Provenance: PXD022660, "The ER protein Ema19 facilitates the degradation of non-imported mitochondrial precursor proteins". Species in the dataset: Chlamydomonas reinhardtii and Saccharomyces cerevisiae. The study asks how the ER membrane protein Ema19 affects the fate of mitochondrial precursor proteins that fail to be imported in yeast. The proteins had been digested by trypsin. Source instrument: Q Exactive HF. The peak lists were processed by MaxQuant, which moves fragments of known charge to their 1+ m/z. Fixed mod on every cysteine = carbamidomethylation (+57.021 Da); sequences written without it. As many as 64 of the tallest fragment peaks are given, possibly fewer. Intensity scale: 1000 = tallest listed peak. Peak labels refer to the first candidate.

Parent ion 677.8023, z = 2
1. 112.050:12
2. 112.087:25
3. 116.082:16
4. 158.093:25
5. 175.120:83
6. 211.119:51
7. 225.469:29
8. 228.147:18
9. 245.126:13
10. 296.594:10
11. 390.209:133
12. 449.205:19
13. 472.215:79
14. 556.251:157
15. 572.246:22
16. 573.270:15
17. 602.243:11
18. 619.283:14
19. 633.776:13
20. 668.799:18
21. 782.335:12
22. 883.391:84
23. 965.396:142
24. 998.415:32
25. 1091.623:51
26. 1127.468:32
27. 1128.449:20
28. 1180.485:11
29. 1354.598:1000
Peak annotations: 175.12 y1; 390.21 y3; 619.28 y5; 782.34 y6; 883.39 y7; 998.42 y8; 1127.47 y9; 228.15 b2; 472.22 b4; 573.27 b5; 965.40 b8; 1180.49 b10; 158.09 y1-NH3; 245.13 y2-NH3; 602.24 y5-NH3; 633.78 y10-NH3²⁺; 211.12 b2-NH3; 668.80 parent-H2O²⁺; 1354.60 parent; 112.09 immonium R-NH3
Putative peptide: AREDTYNDQSR
Conf.: high, 99%
PTMs: none
Calculated mass: 1353.5909 Da
Error: -0.6 ppm
Explained intensity: 84%
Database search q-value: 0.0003
Protein match: Replication factor A protein 1 (RFA1, P22336)
Position in protein: 581-591